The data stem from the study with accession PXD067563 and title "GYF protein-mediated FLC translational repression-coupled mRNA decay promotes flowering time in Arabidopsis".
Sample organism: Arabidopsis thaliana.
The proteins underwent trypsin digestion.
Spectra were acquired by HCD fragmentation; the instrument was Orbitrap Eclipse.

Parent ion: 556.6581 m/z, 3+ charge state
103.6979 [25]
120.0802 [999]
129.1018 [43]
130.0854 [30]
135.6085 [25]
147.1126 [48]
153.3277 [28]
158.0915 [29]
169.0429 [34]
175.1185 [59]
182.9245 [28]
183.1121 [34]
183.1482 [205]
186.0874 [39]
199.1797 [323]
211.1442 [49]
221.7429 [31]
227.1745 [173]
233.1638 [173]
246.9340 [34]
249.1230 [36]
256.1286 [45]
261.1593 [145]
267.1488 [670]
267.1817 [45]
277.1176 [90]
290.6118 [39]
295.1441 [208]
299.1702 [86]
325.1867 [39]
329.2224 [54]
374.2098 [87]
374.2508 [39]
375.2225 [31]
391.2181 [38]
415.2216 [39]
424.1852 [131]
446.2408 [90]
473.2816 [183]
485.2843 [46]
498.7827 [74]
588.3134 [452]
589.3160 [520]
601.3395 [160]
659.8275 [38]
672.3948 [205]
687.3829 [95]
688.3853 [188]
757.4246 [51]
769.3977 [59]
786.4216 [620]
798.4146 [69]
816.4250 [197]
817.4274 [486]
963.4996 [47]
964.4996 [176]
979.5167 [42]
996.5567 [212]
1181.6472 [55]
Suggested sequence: IIFIGQPINAQVAQR
Confidence in the match: 0.99
Theoretical neutral mass: 1666.9519 Da; Precursor error: +0.4 ppm; Explained intensity: 47%; Bond coverage: 8 of 14; Observed mass: 1666.952 Da; Order not shown by the fragments: F3-I4, G5-Q6, P7-I8, N9-A10, A13-Q14
What each peak is: imm F at 120.08, y_1-NH3 at 158.09, y_1 at 175.12, internal PI-CO at 183.15, internal GQ at 186.09, a_2 at 199.18, internal PI at 211.14, b_2 at 227.17, internal IF-CO at 233.16, internal IF at 261.16, internal IGQ at 299.17, internal PIN at 325.19, y_3 at 374.21, internal FIGQ at 446.24, y_4 at 473.28, y_9++ at 498.78, y_5 at 601.34, y_7-NH3 at 769.40, y_7 at 786.42, y_9-NH3 at 979.52, y_9 at 996.56, y_11 at 1181.65
Likely also present: FFEVPTGWK (2+, m/z 555.78): y_1 at 147.11, b_2 at 295.14, b_3 at 424.19, y_5 at 588.31, y_6 at 687.38, y_7 at 816.43